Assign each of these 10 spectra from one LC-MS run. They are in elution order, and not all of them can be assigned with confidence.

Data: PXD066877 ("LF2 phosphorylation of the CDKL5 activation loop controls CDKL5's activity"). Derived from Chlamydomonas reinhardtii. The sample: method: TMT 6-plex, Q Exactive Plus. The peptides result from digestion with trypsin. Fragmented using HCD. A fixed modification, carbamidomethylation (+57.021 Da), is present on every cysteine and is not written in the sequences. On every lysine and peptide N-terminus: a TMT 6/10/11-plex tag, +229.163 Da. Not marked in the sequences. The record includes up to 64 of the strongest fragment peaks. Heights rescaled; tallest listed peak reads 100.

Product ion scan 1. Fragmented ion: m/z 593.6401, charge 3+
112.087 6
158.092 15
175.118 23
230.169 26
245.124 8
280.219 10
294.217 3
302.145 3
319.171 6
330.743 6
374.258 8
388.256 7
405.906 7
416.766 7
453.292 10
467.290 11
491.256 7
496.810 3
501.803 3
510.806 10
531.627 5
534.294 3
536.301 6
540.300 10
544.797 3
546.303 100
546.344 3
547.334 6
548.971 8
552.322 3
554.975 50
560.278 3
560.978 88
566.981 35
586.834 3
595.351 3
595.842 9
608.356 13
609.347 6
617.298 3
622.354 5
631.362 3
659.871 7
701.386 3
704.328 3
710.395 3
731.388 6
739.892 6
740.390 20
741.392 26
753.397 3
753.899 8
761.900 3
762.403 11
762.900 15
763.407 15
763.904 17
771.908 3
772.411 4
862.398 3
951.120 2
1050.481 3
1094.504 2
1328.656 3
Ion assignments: 175.118 is y1 +R, 319.171 is y3 +GS, 491.256 is y5 +AT, 294.217 is b1^2+ +K, 388.256 is b3^2+ +TS, 416.766 is b4^2+ +G, 467.290 is b5^2+ +T, 158.092 is y1-17, 245.124 is y2-17, 302.145 is y3-17, 560.278 is y6-18, 1094.504 is y12-98, 501.803 is b6-98^2+, 552.322 is b7-98^2+, 595.842 is b8-98^2+, 631.362 is b9-98^2+, 710.395 is b11-98^2+, 560.978 is p-98^3+, 112.087 is immonium R-17, 230.169 is cleaved tag
Best match: KTSGTS(+79.97)TSATGSR
Assignment confidence: very low
Competing matches: KTSGTSTS(+79.97)ATGSR (very low); KTSGTST(+79.97)SATGSR (very low)
Too few site-determining ions to place the modification firmly.

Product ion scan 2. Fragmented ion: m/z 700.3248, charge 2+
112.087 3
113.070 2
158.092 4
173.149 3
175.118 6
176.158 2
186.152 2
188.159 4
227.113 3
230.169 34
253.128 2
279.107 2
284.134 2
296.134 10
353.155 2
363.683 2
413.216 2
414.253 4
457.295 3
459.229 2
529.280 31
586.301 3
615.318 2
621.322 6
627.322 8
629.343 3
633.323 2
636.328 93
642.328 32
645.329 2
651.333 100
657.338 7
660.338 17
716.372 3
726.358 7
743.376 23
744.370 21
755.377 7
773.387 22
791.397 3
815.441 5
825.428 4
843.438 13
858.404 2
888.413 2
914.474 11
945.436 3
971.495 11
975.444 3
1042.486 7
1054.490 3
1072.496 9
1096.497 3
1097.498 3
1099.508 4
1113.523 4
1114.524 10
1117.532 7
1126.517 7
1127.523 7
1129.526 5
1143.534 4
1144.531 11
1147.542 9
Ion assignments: 175.118 is y1 +R, 414.253 is b2 +PS, 529.280 is b3 +D, 586.301 is b4 +G, 657.338 is b5 +A, 744.370 is b6 +S, 843.438 is b7 +V, 914.474 is b8 +A, 971.495 is b9 +G, 158.092 is y1-17, 459.229 is y5-98, 645.329 is y7-98, 716.372 is y8-98, 773.387 is y9-98, 888.413 is y10-98, 975.444 is y11-98, 726.358 is b6-18, 825.428 is b7-18, 629.343 is a5, 815.441 is a7, 651.333 is p-98^2+, 112.087 is immonium R-17, 230.169 is cleaved tag
Best match: PSDGASVAGSS(+79.97)R
Assignment confidence: low
Competing matches: PSDGASVAGS(+79.97)SR (low)
Too few site-determining ions to place the modification firmly.

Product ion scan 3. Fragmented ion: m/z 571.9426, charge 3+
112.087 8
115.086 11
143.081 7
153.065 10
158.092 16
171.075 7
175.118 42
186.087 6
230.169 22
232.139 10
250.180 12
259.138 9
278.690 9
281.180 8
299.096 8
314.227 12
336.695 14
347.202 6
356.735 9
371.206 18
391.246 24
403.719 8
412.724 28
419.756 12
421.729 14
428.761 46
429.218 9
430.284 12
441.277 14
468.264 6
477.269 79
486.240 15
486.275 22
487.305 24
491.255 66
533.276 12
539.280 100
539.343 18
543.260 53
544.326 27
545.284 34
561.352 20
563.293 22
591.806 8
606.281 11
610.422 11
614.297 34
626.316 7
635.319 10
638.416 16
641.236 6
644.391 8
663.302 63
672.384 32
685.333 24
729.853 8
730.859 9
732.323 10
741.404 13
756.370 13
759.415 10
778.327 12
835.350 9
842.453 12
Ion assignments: 175.118 is y1 +R, 232.139 is y2 +G, 641.236 is y7, 430.284 is b2 +SL, 487.305 is b3 +G, 544.326 is b4 +G, 672.384 is b5 +Q, 759.415 is b6 +S, 158.092 is y1-17, 429.218 is y5-98, 486.240 is y6-98, 543.260 is y7-98, 614.297 is y8-98, 685.333 is y9-98, 756.370 is y10-98, 741.404 is b6-18, 842.453 is b7-18, 644.391 is a5, 539.280 is p-98^3+, 186.087 is AGG internal, 112.087 is immonium R-17, 230.169 is cleaved tag
Best match: SLGGQSTAAAGGGAS(+79.97)GR
Assignment confidence: high
Molecular formula: C62[13C]4H114N22[15N]O28P | Monoisotopic mass: 1712.8046 Da | Share of listed intensity explained: 40% | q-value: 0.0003 | Residues the ladder does not order: S1-L2, T7-A10, G11-S15

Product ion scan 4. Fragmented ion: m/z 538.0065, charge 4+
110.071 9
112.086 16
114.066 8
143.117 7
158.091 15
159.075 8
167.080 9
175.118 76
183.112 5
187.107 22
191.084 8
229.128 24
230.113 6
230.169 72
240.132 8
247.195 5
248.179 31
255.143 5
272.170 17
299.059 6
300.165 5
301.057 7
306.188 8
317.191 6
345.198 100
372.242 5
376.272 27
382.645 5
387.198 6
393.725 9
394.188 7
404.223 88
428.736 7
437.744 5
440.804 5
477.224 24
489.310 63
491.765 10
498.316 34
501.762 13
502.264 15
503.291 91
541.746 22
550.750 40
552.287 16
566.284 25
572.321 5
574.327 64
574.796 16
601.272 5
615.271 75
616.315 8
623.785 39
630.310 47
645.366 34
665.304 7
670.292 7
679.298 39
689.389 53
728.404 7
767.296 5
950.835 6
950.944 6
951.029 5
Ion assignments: 175.118 is y1 +R, 317.191 is y3 +AA, 404.223 is y4 +S, 503.291 is y5 +V, 574.327 is y6 +A, 645.366 is y7 +A, 394.188 is b4^2+, 550.750 is b7^2+ +PSE, 615.271 is b8^2+ +E, 679.298 is b9^2+ +Q, 158.091 is y1-17, 229.128 is y2-17, 300.165 is y3-17, 387.198 is y4-17, 728.404 is y8-64, 689.389 is b4-98, 345.198 is b4-98^2+, 393.725 is b5-98^2+, 477.224 is b6-18^2+, 501.762 is b7-98^2+, 541.746 is b7-18^2+, 566.284 is b8-98^2+, 630.310 is b9-98^2+, 670.292 is b9-18^2+, 159.075 is SA internal, 187.107 is VS internal, 230.113 is SAA internal, 112.086 is immonium R-17, 230.169 is cleaved tag, 502.264 is b7-98^2+ isotope
Best match: GRYT(+79.97)PSEEQM(+15.99)AAVSAAR
Assignment confidence: high
Molecular formula: C83[13C]4H143N25[15N]O33PS | Monoisotopic mass: 2147.9874 Da | Share of listed intensity explained: 71% | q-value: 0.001 | Residues the ladder does not order: G1-T4, P5-E7

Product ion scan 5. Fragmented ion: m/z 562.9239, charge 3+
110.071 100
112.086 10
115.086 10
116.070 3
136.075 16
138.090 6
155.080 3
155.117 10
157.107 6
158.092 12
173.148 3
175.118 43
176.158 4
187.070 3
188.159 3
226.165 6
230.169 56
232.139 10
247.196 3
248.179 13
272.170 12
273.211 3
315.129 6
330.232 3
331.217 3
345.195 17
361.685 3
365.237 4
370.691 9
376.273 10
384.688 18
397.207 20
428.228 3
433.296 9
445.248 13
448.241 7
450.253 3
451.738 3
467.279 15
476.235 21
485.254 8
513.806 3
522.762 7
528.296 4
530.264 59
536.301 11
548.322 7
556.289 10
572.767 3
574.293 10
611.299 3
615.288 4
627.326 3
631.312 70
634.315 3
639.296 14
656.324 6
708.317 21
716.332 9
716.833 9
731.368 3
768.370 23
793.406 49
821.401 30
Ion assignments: 175.118 is y1 +R, 445.248 is y4 +QAA, 574.293 is y5 +E, 631.312 is y6 +G, 768.370 is y7 +H, 384.688 is y7^2+, 345.195 is b1 +D, 476.235 is b2 +M, 639.296 is b3 +Y, 157.107 is y1-18, 158.092 is y1-17, 708.317 is b4-98, 821.401 is b5-98, 572.767 is b8-98^2+, 448.241 is a2, 611.299 is a3, 530.264 is p-98^3+, 187.070 is GE internal, 315.129 is GEQ internal, 110.071 is immonium H, 112.086 is immonium R-17, 136.075 is immonium Y, 230.169 is cleaved tag
Best match: DMYS(+79.97)IHGEQAAR
Assignment confidence: high
Molecular formula: C65[13C]4H109N19[15N]O25PS | Monoisotopic mass: 1685.7436 Da | Share of listed intensity explained: 64% | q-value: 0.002 | Residues the ladder does not order: S4-I5, Q9-A11

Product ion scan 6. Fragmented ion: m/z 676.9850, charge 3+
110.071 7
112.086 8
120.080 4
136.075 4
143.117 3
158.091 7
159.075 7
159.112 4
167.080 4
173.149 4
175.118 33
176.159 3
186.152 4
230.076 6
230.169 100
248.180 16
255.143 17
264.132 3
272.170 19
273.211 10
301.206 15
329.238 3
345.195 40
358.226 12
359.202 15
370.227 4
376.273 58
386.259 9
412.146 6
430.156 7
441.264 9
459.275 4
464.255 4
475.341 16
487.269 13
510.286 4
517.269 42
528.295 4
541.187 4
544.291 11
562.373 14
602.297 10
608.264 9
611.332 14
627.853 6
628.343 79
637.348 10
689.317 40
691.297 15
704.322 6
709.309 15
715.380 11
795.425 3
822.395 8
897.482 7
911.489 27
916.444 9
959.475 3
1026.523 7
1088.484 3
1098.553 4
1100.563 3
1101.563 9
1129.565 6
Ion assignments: 175.118 is y1 +R, 272.170 is y2 +P, 517.269 is y5 +GST, 689.317 is y7 +GD, 916.444 is y10 +GGI, 1088.484 is y12 +GD, 301.206 is b1 +A, 158.091 is y1-17, 255.143 is y2-17, 370.227 is b2-98, 441.264 is b3-98, 528.295 is b4-98, 608.264 is b4-18, 709.309 is b5-18, 822.395 is b6-18, 1129.565 is b11-98, 273.211 is a1, 230.076 is GDG internal, 112.086 is immonium R-17, 230.169 is cleaved tag
Best match: AS(+79.97)ASTITGDGGIGDGSTPR
Assignment confidence: low
Competing matches: ASAS(+79.97)TITGDGGIGDGSTPR (low)
Too few site-determining ions to place the modification firmly.

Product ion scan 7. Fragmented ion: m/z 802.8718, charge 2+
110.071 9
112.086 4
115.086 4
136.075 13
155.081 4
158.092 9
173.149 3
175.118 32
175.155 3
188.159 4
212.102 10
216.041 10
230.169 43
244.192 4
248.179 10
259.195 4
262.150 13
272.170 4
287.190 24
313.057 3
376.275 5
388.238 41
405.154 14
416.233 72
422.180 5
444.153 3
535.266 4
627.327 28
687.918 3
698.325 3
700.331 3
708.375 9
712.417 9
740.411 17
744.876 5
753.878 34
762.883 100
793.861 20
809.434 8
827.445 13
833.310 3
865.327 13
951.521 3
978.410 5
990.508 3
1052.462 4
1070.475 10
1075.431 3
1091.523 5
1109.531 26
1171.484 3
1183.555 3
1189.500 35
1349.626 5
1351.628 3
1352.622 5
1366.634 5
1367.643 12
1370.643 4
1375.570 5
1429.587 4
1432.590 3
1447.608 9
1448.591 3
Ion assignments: 175.118 is y1 +R, 262.150 is y2 +S, 422.180 is y3 +C, 535.266 is y4 +I, 865.327 is y6 +SY(+79.97), 978.410 is y7 +I, 1189.500 is y9 +PN, 287.190 is b1 +G, 416.233 is b2 +E, 627.327 is b4 +PN, 740.411 is b5 +I, 827.445 is b6 +S, 1070.475 is b7 +Y(+79.97), 1183.555 is b8 +I, 158.092 is y1-17, 405.154 is y3-17, 1075.431 is y8-17, 1171.484 is y9-18, 809.434 is b6-18, 1052.462 is b7-18, 259.195 is a1, 388.238 is a2, 712.417 is a5, 753.878 is p-98^2+, 793.861 is p-18^2+, 212.102 is PN internal, 444.153 is ISY(+79.97) internal, 112.086 is immonium R-17, 136.075 is immonium Y, 216.041 is immonium Y(ph), 230.169 is cleaved tag
Best match: GEPNISY(+79.97)ICSR
Assignment confidence: fairly high
Molecular formula: C62[13C]4H107N17[15N]O24PS | Monoisotopic mass: 1603.7268 Da | Share of listed intensity explained: 65% | Residues the ladder does not order: P3-N4

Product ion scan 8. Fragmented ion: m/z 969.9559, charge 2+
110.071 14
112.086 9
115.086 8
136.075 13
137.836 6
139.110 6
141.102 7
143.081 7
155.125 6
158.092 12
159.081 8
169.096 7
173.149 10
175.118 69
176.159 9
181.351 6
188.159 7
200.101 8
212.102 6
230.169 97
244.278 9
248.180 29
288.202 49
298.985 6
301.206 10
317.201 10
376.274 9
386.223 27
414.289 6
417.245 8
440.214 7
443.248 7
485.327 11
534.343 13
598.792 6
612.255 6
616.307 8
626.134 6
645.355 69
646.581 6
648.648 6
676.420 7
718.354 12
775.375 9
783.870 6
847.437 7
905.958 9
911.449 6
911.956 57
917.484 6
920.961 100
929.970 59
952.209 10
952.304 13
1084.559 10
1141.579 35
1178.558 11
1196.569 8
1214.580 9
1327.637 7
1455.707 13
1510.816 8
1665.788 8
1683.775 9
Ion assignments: 175.118 is y1 +R, 288.202 is y2 +L, 417.245 is y3 +E, 645.355 is y5 +VE, 1084.559 is y10, 1141.579 is y11 +G, 1327.637 is y13 +GE, 1455.707 is y15 +GA, 317.201 is b1 +S, 612.255 is b4 +S(+79.97)GA, 158.092 is y1-17, 386.223 is b2-98, 443.248 is b3-98, 1196.569 is b12-98, 920.961 is p-98^2+, 212.102 is GPG internal, 440.214 is PGGLD internal, 112.086 is immonium R-17, 230.169 is cleaved tag
Best match: SS(+79.97)GAGEGPGGLDVEELR
Assignment confidence: fairly high
Molecular formula: C74[13C]4H129N21[15N]O33P | Monoisotopic mass: 1937.8935 Da | Share of listed intensity explained: 53% | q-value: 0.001 | Residues the ladder does not order: G3-A4, G5-E6, P8-D12, V13-E14

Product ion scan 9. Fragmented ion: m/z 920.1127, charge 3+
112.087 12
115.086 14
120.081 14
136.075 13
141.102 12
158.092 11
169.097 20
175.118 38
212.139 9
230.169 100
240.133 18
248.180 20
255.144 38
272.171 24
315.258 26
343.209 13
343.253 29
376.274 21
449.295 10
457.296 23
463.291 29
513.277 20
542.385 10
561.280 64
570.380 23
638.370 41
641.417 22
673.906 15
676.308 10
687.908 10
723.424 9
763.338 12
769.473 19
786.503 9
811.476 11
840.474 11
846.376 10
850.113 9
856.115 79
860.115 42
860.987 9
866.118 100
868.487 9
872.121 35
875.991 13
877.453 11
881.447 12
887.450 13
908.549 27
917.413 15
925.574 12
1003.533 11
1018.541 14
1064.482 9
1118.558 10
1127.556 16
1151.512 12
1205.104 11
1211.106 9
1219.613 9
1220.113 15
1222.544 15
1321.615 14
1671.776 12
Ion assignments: 175.118 is y1 +R, 272.171 is y2 +P, 343.209 is y3 +A, 561.280 is y5 +MS, 676.308 is y6 +D, 763.338 is y7 +S, 1151.512 is y21^2+, 343.253 is b1 +I, 457.296 is b2 +N, 570.380 is b3 +L, 641.417 is b4 +A, 769.473 is b5 +Q, 925.574 is b6 +R, 463.291 is b6^2+, 158.092 is y1-17, 255.144 is y2-17, 846.376 is y8-64, 917.413 is y9-64, 1064.482 is y10-64, 1222.544 is y12-64, 1321.615 is y13-64, 908.549 is b6-17, 638.370 is b10-98^2+, 687.908 is b11-98^2+, 723.424 is b12-98^2+, 840.474 is b14-98^2+, 875.991 is b15-98^2+, 315.258 is a1, 542.385 is a3, 887.450 is p-98^3+, 141.102 is AP-28 internal, 169.097 is AP internal, 112.087 is immonium R-17, 120.081 is immonium F, 230.169 is cleaved tag
Best match: INLAQRPPSS(+79.97)VASFAM(+15.99)SDMSAPR
Assignment confidence: medium
Competing matches: INLAQRPPS(+79.97)SVASFAM(+15.99)SDMSAPR (very low)
Too few site-determining ions to place the modification firmly.

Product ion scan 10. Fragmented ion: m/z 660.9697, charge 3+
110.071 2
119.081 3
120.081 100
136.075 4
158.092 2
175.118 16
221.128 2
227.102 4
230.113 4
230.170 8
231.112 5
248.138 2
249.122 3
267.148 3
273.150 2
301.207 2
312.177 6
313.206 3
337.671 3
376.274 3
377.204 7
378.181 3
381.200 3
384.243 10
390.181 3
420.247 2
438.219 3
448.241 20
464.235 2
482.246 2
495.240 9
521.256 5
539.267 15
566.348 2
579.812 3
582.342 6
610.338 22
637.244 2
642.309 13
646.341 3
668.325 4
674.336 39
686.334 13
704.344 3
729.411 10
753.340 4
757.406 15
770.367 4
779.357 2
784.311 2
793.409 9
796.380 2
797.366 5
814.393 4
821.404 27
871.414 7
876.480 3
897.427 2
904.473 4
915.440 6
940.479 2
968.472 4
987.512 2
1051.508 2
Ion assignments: 175.118 is y1 +R, 312.177 is y2 +H, 637.244 is y5 +GTS(+79.97), 784.311 is y6 +F, 377.204 is b1 +M(+15.99), 448.241 is b2 +A, 674.336 is b4 +PE, 821.404 is b5 +F, 968.472 is b6 +F, 158.092 is y1-17, 381.200 is y3-98, 482.246 is y4-98, 539.267 is y5-98, 686.334 is y6-98, 814.393 is y7-98, 915.440 is y8-98, 384.243 is b2-64, 610.338 is b4-64, 757.406 is b5-64, 904.473 is b6-64, 1051.508 is b7-18, 420.247 is a2, 646.341 is a4, 793.409 is a5, 940.479 is a6, 221.128 is FT-28 internal, 227.102 is PE internal, 230.113 is TQ internal, 231.112 is FT-18 internal, 249.122 is FT internal, 110.071 is immonium H, 120.081 is immonium F, 230.170 is cleaved tag
Best match: M(+15.99)APEFFTQFGTS(+79.97)HR
Assignment confidence: fairly high
Competing matches: M(+15.99)APEFFTQFGT(+79.97)SHR (very low)
Too few site-determining ions to place the modification firmly.
Molecular formula: C83[13C]4H127N21[15N]O27PS | Monoisotopic mass: 1979.8804 Da | Share of listed intensity explained: 75% | Residues the ladder does not order: P3-E4, T7-Q8, G10-S12